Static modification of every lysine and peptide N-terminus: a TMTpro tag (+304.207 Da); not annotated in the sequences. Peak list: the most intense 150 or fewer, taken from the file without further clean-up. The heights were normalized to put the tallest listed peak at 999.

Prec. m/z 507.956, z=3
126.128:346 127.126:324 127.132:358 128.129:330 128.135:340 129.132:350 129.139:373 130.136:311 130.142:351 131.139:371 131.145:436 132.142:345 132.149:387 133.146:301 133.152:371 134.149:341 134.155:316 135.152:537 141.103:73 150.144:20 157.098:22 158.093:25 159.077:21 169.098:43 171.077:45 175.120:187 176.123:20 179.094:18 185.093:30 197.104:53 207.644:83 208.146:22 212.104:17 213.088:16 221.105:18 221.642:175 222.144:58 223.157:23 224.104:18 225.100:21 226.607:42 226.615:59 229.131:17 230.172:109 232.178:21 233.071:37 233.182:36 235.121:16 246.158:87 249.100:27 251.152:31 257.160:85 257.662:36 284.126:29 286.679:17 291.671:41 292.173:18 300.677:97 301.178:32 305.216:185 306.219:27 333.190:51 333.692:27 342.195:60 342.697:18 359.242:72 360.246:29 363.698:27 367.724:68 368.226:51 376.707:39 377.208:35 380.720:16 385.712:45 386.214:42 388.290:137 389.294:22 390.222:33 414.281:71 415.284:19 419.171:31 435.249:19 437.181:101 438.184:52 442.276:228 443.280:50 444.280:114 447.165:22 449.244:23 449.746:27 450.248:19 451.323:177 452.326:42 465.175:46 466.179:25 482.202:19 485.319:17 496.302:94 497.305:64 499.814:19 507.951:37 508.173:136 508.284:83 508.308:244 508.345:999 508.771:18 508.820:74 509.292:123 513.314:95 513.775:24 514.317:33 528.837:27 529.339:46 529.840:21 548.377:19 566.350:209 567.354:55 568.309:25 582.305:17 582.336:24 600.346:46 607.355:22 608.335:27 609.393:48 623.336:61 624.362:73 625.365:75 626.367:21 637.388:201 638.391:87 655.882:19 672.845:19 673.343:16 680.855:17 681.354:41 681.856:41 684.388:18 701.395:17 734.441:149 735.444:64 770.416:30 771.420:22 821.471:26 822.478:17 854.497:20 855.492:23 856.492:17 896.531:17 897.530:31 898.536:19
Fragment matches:
tag reporter: 135.152
tag reporter: 131.145
tag reporter: 132.149
tag reporter: 129.139
tag reporter: 133.152
tag reporter: 131.139
tag reporter: 127.132
tag reporter: 130.142
tag reporter: 129.132
tag reporter: 126.128
tag reporter: 132.142
tag reporter: 134.149
tag reporter: 128.135
tag reporter: 128.129
tag reporter: 127.126
tag reporter: 134.155
tag reporter: 130.136
tag reporter: 133.146
b1: 442.276
y2: 566.350
y3: 637.388
intact tag: 305.216
y1: 451.323
b1^2+: 221.642
y4: 734.441
b3^2+: 300.677
b2: 513.314
y3 isotope: 638.391
b2^2+: 257.160
a1: 414.281
y4^2+: 367.724
y4 isotope: 735.444
b4-H2O^2+: 342.195
b1^2+ isotope: 222.144
y2 isotope: 567.354
y4^2+ isotope: 368.226
b1 isotope: 443.280
b3: 600.346
b5-H2O^2+: 385.712
y1 isotope: 452.326
b5-H2O^2+ isotope: 386.214
b3-H2O^2+: 291.671
b2^2+ isotope: 257.662
b2 isotope: 514.317
b3^2+ isotope: 301.178
b5-H2O: 770.416
internal PAD: 284.126
intact tag isotope: 306.219
y5: 821.471
b3-H2O: 582.336
b5-H2O isotope: 771.420
a1 isotope: 415.284
b3-H2O^2+ isotope: 292.173
b4-H2O^2+ isotope: 342.697
b4: 701.395
a2: 485.319
y5 isotope: 822.478
Peptide: HASTSPADK
Estimated confidence: highly likely
Share of listed intensity explained: 65% | Bond coverage: 8 of 8 | Observed mass: 1520.846 Da

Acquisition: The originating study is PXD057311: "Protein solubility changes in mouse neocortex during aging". Species: Mus musculus. Sample details: run type: fraction series; material: neocortex; fraction: basic pH fraction 64. The sample was digested using trypsin. Precursors were fragmented using HCD; instrument: Orbitrap Exploris 480.